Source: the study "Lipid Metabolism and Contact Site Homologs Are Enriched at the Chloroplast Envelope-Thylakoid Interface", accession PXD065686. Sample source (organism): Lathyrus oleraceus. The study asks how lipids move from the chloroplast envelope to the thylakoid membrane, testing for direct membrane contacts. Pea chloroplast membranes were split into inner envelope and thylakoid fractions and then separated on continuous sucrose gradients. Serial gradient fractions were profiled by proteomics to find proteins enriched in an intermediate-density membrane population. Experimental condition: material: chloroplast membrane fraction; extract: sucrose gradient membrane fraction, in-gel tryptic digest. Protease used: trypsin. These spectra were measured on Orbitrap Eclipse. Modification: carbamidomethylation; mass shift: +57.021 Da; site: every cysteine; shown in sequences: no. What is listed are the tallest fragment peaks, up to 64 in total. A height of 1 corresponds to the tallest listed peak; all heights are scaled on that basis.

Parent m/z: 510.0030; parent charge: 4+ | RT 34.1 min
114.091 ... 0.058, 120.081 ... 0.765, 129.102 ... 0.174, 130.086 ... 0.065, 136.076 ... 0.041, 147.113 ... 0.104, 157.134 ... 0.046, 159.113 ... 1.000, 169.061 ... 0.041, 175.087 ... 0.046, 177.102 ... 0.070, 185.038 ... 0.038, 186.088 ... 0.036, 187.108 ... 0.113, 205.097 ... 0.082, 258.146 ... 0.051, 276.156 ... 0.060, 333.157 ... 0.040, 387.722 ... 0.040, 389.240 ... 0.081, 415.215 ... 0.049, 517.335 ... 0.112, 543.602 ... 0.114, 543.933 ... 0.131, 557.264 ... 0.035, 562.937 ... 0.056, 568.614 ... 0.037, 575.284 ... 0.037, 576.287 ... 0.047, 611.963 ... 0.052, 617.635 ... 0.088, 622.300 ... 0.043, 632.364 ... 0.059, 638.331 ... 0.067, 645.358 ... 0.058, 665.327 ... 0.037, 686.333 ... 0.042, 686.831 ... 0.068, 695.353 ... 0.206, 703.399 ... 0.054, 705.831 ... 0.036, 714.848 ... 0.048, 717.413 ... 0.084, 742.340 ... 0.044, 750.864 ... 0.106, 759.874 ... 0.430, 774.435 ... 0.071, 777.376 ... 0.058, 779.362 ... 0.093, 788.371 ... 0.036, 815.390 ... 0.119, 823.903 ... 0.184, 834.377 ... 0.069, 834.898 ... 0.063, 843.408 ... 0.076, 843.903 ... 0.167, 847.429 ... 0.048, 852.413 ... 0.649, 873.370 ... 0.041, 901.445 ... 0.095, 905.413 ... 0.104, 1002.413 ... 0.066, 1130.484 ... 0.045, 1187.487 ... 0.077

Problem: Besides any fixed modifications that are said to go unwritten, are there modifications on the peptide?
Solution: Negative.

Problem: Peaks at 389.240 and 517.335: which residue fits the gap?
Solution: It works out to 128.095, which fits lysine (K) (residue mass 128.095).

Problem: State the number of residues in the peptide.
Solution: Length: 18 residues.

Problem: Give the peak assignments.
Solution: y1 +K (147.113), y2 +E (276.156), y3 +L (389.240), y4 +K (517.335), y5 +D (632.364), y6 +A (703.399), y7 +A (774.435), y7 2+ (387.722), y11 2+ (638.331), y12 2+ +N (695.353), y13 2+ +E (759.874), y14 2+ +Q (823.903), y15 2+ +G (852.413), y15 3+ (568.614), y16 3+ +F (617.635), b2 +SV (187.108), y1-H2O (129.102), y1-NH3 (130.086), y2-H2O (258.146), y13-H2O 2+ (750.864), y14-NH3 2+ (815.390), y15-H2O 2+ (843.408), y15-NH3 2+ (843.903), a2 (159.113), int. FG-CO (177.102), int. GQ (186.088), int. FG (205.097), int. FGQ (333.157), Imm-F (120.081)

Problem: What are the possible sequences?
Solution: SVFGQENTREDAADKLEK
Confidence in the match: 99%
Alternative assignments: none found